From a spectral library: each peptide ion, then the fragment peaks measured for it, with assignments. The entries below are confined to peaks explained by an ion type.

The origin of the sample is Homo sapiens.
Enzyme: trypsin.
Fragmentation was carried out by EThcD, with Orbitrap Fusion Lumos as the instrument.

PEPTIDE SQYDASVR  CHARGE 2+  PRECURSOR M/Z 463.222
136.076 25 Imm-Y
158.092 18 y1-NH3
159.100 59 z1
175.119 80 y1
188.103 18 a2
198.087 10 b2-H2O
199.071 27 b2-NH3
216.098 121 b2
257.161 18 y2-NH3
258.169 46 z2
259.176 17 z2+H
274.188 26 y2
344.193 53 y3-NH3
345.201 142 z3
346.209 999 z3+H
361.220 130 y3
362.135 11 b3-NH3
416.238 28 z4
531.265 94 z5
547.284 166 y5
693.323 11 y6-NH3
694.328 120 z6
710.347 230 y6
768.352 31 c7
Match confidence: 0.99